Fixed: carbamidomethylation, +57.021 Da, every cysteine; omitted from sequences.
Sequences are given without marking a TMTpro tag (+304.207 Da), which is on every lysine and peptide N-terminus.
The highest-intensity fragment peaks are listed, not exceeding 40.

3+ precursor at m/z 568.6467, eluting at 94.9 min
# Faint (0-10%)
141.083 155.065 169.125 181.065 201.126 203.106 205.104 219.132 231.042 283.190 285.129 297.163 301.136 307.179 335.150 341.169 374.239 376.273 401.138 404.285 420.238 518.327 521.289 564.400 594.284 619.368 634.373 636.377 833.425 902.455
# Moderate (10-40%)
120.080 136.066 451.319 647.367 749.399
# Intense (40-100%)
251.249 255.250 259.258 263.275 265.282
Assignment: VNEEGCFIK
Probability correct: 90%
Alternatives: none in contention
Molecular formula: C63[13C]14H124N14[15N]4O22S; Theoretical neutral mass: 1702.9209 Da; Precursor mass error: -1.6 ppm; Share of listed intensity explained: 14%; Bonds covered: 6 of 8; Protein match: Tetraspanin (Tspan6, G3H5Y9); Protein positions: 192-200; Protein's organism: Cricetulus griseus; Observed mass: 1702.918 Da; Stretches of unproven order: E4-G5, C6-F7
Explained peaks: 120.08: imm F, 404.29: b1, 451.32: y1, 518.33: b2, 564.40: y2, 619.37: a3, 647.37: b3, 833.43: b5

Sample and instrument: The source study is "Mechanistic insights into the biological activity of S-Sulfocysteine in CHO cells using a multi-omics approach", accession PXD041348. The sample is from Cricetulus griseus. Sample conditions: run type: fraction series; strain: CHO-K1 GS; material: cells; extract: tryptic peptides, high pH reversed-phase fraction; fraction: fraction 2. The sample was digested using trypsin. Measured on timsTOF Pro.